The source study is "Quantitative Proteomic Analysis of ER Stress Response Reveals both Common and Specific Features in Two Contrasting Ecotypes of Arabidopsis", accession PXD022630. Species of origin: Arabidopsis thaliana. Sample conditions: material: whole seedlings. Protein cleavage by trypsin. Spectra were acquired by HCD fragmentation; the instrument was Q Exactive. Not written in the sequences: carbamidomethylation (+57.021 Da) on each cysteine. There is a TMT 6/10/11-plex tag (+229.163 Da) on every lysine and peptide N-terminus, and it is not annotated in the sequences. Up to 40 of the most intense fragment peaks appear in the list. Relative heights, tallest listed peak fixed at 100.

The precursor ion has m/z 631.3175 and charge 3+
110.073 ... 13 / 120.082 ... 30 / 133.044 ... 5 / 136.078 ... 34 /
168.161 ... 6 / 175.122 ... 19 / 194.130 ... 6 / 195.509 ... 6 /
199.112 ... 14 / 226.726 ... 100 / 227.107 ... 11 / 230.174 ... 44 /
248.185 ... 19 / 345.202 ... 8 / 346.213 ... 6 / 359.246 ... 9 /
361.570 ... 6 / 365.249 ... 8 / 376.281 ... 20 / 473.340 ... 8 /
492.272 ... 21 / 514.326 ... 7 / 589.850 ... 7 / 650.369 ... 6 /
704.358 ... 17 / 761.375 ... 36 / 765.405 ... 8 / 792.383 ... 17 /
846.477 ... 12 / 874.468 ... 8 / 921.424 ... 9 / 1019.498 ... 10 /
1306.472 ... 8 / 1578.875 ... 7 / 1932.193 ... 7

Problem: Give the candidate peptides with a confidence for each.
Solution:
1. DFPN[Deamidated]GIPECGTDALR - very strong, 98%

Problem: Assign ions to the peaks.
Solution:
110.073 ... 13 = unknown / 120.082 ... 30 = immonium F / 133.044 ... 5 = immonium C(cam) / 136.078 ... 34 = unknown /
168.161 ... 6 = unknown / 175.122 ... 19 = y1 / 194.130 ... 6 = unknown / 195.509 ... 6 = unknown /
199.112 ... 14 = unknown / 226.726 ... 100 = unknown / 227.107 ... 11 = unknown / 230.174 ... 44 = whole tag /
248.185 ... 19 = unknown / 345.202 ... 8 = b1 / 346.213 ... 6 = unknown / 359.246 ... 9 = y3 /
361.570 ... 6 = unknown / 365.249 ... 8 = unknown / 376.281 ... 20 = unknown / 473.340 ... 8 = unknown /
492.272 ... 21 = b2 / 514.326 ... 7 = unknown / 589.850 ... 7 = unknown / 650.369 ... 6 = unknown /
704.358 ... 17 = b4 / 761.375 ... 36 = b5 / 765.405 ... 8 = unknown / 792.383 ... 17 = y7 /
846.477 ... 12 = a6 / 874.468 ... 8 = b6 / 921.424 ... 9 = y8 / 1019.498 ... 10 = unknown /
1306.472 ... 8 = unknown / 1578.875 ... 7 = unknown / 1932.193 ... 7 = unknown